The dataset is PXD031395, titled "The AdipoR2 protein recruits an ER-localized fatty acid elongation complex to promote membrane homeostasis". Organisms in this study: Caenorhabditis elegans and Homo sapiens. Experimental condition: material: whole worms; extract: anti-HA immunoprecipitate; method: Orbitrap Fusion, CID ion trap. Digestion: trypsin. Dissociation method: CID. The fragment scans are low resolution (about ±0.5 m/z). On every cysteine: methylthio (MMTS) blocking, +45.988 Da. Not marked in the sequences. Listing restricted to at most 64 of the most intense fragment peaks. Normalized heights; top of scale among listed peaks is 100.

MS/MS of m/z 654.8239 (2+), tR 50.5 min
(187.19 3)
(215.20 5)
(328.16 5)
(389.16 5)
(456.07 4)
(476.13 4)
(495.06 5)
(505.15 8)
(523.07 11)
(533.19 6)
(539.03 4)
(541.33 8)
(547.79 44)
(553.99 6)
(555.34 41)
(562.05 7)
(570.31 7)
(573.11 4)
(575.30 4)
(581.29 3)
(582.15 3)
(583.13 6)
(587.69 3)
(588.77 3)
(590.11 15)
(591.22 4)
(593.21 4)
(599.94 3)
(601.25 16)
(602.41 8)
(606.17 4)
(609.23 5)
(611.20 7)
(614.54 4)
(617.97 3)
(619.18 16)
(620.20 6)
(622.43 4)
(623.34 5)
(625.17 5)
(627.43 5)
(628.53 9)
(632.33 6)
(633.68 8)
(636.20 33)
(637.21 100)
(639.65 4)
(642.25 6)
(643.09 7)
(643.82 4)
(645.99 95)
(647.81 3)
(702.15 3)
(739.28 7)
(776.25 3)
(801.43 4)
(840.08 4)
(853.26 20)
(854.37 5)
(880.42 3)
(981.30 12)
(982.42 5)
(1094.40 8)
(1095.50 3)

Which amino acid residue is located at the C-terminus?
It is arginine (R).

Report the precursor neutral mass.
In daltons, 1307.633, from (m/z − 1.00728) × 2.

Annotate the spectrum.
{"b3": 328.16, "y3": 389.16, "y4": 476.13, "y5": 533.19, "y10 2+": 547.79, "b5": 570.31, "y6": 590.11, "y6 isotope": 591.22, "precursor-H2O 2+": 645.99, "b6-NH3": 702.15, "y7": 739.28, "b7": 776.25, "y8": 853.26, "y8 isotope": 854.37, "y9": 981.30, "y9 isotope": 982.42, "y10": 1094.40, "y10 isotope": 1095.50}

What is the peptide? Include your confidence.
TLIQNCGGSTIR, 0.99